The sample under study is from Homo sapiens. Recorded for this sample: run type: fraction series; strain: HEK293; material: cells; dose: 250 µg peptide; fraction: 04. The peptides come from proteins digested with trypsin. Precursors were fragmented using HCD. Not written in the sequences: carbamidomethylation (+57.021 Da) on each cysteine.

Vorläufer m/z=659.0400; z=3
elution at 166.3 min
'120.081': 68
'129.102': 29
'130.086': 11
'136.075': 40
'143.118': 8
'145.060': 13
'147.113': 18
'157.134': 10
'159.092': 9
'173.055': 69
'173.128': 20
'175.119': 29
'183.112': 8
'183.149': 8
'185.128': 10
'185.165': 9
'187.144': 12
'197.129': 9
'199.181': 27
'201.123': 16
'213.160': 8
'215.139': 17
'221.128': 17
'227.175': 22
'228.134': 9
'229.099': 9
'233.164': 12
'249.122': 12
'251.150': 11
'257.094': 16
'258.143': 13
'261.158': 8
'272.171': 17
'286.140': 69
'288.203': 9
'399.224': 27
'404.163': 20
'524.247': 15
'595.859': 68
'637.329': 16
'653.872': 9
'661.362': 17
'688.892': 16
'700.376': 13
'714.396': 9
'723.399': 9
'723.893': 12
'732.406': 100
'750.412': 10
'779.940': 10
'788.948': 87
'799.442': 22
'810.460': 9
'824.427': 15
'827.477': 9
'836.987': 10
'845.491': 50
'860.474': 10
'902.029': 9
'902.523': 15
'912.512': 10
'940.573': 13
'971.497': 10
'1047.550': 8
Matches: {"(carb)-EILLSADHIIIATGGRPR": "99%"}
PTMs: carbamylation on the N-terminus
Precursor mass error: -1.5 ppm
Share of listed intensity explained: 60%
Bond coverage: 11 of 17
Protein match: Thioredoxin reductase 2, mitochondrial (TXNRD2, Q9NNW7)
Taxon: Homo sapiens
Observed mass: 1974.098 Da
Residues the ladder does not order: A6-D7, H8-I9, A12-R16
Annotated peaks: 175.119 y1, 272.171 y2, 714.396 y7, 827.477 y8, 940.573 y9, 595.859 y11++, 688.892 y13++, 732.406 y14++, 788.948 y15++, 845.491 y16++, 902.029 y17++, 173.055 b1, 286.140 b2, 399.224 b3, 810.460 y8-NH3, 723.399 y14-H2O++, 723.893 y14-NH3++, 779.940 y15-H2O++, 145.060 a1, 258.143 a2, 157.134 internal IA-CO, 173.128 internal LS-CO, 183.112 internal LS-H2O, 185.128 internal IA, 199.181 internal IL-CO, 201.123 internal LS, 227.175 internal IL, 251.150 internal HI, 902.523 y17++ 13C